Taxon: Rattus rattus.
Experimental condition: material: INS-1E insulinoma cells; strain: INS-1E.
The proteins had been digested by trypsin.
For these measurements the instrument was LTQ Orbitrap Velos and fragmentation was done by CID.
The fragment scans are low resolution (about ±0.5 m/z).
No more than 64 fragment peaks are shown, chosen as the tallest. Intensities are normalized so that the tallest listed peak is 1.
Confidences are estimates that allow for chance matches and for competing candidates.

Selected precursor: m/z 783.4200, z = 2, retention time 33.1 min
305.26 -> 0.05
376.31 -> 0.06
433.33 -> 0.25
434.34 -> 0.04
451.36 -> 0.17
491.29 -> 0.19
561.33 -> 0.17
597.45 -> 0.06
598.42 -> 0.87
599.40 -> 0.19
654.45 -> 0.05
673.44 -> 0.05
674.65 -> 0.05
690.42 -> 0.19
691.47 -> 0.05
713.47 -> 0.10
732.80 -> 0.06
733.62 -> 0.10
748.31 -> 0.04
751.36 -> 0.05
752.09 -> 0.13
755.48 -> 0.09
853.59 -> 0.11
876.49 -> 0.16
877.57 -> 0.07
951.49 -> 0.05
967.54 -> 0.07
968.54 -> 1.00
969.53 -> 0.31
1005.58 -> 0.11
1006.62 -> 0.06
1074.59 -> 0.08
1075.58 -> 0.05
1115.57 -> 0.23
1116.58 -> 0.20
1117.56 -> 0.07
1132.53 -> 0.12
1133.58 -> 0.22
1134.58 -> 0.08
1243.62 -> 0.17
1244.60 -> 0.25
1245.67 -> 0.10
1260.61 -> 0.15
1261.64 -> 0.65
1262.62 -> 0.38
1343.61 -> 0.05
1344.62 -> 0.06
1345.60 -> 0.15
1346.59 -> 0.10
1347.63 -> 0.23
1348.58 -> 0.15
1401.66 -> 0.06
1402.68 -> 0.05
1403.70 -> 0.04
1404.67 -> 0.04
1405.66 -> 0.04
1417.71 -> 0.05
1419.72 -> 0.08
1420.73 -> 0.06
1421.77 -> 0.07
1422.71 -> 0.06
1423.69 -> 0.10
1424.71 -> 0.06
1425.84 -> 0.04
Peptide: [iTRAQ8plex]-QQEYDFK[iTRAQ8plex]
Confidence: firm
Calculated mass: 1564.8347 Da; Precursor error: -5.9 ppm; Bond coverage: 6 of 6; Source protein: Lamin B2 (Lmnb2, D3ZLC1); Position in protein: 245-251; Order not shown by the fragments: none
Fragment matches: b(1) (433.33); y(1) (451.36); b(2) (561.33); y(2) (598.42); y(2) M+1 (599.40); b(3)-17 (673.44); b(3) (690.42); b(3) M+1 (691.47); y(3) (713.47); b(4) (853.59); y(4) (876.49); y(4) M+1 (877.57); b(5)-17 (951.49); b(5) (968.54); b(5) M+1 (969.53); y(5) (1005.58); y(5) M+1 (1006.62); b(6) (1115.57); y(6) (1133.58); y(6) M+1 (1134.58)